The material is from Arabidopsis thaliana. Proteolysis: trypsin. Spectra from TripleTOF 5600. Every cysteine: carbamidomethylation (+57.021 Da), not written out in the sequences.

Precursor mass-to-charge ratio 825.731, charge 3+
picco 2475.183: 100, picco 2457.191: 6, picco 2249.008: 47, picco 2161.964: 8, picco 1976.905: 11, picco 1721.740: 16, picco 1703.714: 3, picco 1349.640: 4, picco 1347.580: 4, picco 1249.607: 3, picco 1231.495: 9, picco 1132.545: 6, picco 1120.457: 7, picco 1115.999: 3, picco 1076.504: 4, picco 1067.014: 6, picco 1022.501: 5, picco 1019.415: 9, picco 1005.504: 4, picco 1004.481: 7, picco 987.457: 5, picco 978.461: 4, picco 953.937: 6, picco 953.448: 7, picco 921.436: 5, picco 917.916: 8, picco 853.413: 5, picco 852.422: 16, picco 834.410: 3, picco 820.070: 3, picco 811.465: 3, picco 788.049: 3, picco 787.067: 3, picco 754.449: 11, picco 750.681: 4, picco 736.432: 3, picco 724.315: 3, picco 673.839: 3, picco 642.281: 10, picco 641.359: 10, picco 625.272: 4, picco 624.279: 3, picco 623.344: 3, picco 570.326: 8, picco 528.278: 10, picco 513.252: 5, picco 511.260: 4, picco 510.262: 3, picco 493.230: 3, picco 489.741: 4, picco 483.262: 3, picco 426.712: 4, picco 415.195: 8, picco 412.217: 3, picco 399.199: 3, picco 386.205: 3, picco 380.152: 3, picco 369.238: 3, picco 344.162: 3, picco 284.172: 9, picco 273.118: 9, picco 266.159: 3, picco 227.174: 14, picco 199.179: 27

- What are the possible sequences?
  * ILSGQAAIGSETVQTS[Phospho]PIENDHK - confident, 99%

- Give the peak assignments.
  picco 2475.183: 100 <precursor>, picco 2457.191: 6 <none>, picco 2249.008: 47 <y21>, picco 2161.964: 8 <y20>, picco 1976.905: 11 <y18>, picco 1721.740: 16 <y15>, picco 1703.714: 3 <y15-H2O>, picco 1349.640: 4 <none>, picco 1347.580: 4 <y11>, picco 1249.607: 3 <y11-H3PO4>, picco 1231.495: 9 <y10-NH3>, picco 1132.545: 6 <y22-H3PO4(2+)>, picco 1120.457: 7 <y9>, picco 1115.999: 3 <y21-H2O(2+)>, picco 1076.504: 4 <none>, picco 1067.014: 6 <none>, picco 1022.501: 5 <y9-H3PO4>, picco 1019.415: 9 <y8>, picco 1005.504: 4 <none>, picco 1004.481: 7 <none>, picco 987.457: 5 <none>, picco 978.461: 4 <none>, picco 953.937: 6 <none>, picco 953.448: 7 <y17(2+)>, picco 921.436: 5 <y8-H3PO4>, picco 917.916: 8 <y16(2+)>, picco 853.413: 5 <none>, picco 852.422: 16 <y7>, picco 834.410: 3 <y7-H2O>, picco 820.070: 3 <precursor-NH3(3+)>, picco 811.465: 3 <b9>, picco 788.049: 3 <none>, picco 787.067: 3 <none>, picco 754.449: 11 <b8>, picco 750.681: 4 <none>, picco 736.432: 3 <b8-H2O>, picco 724.315: 3 <none>, picco 673.839: 3 <none>, picco 642.281: 10 <y5>, picco 641.359: 10 <b7>, picco 625.272: 4 <none>, picco 624.279: 3 <y5-H2O>, picco 623.344: 3 <b7-H2O>, picco 570.326: 8 <b6>, picco 528.278: 10 <none>, picco 513.252: 5 <none>, picco 511.260: 4 <none>, picco 510.262: 3 <none>, picco 493.230: 3 <none>, picco 489.741: 4 <none>, picco 483.262: 3 <none>, picco 426.712: 4 <y7(2+)>, picco 415.195: 8 <none>, picco 412.217: 3 <none>, picco 399.199: 3 <y3>, picco 386.205: 3 <internal LSGQ>, picco 380.152: 3 <none>, picco 369.238: 3 <none>, picco 344.162: 3 <none>, picco 284.172: 9 <y2>, picco 273.118: 9 <internal SGQ>, picco 266.159: 3 <y2-H2O>, picco 227.174: 14 <b2>, picco 199.179: 27 <a2>